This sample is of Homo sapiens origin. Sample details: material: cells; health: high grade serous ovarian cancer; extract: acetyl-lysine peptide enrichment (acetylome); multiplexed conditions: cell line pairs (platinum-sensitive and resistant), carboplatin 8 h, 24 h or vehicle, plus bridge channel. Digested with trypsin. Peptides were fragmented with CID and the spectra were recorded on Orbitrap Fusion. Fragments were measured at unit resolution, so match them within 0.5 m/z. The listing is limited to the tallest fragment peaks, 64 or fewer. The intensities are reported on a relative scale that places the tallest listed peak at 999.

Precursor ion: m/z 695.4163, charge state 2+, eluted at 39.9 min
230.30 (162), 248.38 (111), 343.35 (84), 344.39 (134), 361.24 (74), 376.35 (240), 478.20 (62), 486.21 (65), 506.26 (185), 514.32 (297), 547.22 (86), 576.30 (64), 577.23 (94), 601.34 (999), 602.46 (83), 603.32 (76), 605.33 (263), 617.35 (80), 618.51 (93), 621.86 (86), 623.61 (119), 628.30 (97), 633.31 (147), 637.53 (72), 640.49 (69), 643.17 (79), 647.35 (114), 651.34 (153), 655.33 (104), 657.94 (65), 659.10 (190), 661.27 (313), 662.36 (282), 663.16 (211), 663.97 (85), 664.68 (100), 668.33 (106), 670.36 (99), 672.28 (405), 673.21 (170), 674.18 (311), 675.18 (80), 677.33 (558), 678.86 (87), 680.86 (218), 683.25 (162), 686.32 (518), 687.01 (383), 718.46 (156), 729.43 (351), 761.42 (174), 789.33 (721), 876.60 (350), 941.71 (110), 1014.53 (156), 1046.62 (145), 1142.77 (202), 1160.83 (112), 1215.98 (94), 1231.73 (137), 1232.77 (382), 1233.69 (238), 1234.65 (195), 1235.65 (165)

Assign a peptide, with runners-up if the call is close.
(+229.16)-NK(+42.01)FGAPQK(+229.16)
Probability correct: 0.99

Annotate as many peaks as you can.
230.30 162 ?
248.38 111 ?
343.35 84 ?
344.39 134 b_1
361.24 74 ?
376.35 240 y_1
478.20 62 ?
486.21 65 ?
506.26 185 ?
514.32 297 b_2
547.22 86 ?
576.30 64 ?
577.23 94 ?
601.34 999 y_3
602.46 83 y_3 13C
603.32 76 ?
605.33 263 ?
617.35 80 ?
618.51 93 ?
621.86 86 ?
623.61 119 ?
628.30 97 ?
633.31 147 a_3
637.53 72 ?
640.49 69 ?
643.17 79 b_3-18
647.35 114 ?
651.34 153 ?
655.33 104 y_4-17
657.94 65 ?
659.10 190 ?
661.27 313 b_3
662.36 282 ?
663.16 211 ?
663.97 85 ?
664.68 100 ?
668.33 106 ?
670.36 99 ?
672.28 405 y_4
673.21 170 y_4 13C
674.18 311 ?
675.18 80 ?
677.33 558 ?
678.86 87 ?
680.86 218 ?
683.25 162 ?
686.32 518 parent-18^2
687.01 383 ?
718.46 156 b_4
729.43 351 y_5
761.42 174 ?
789.33 721 b_5
876.60 350 y_6
941.71 110 ?
1014.53 156 b_7
1046.62 145 y_7
1142.77 202 ?
1160.83 112 ?
1215.98 94 ?
1231.73 137 ?
1232.77 382 ?
1233.69 238 ?
1234.65 195 ?
1235.65 165 ?

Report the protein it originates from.
Trifunctional enzyme subunit alpha, mitochondrial (HADHA, P40939), residues 352 to 359.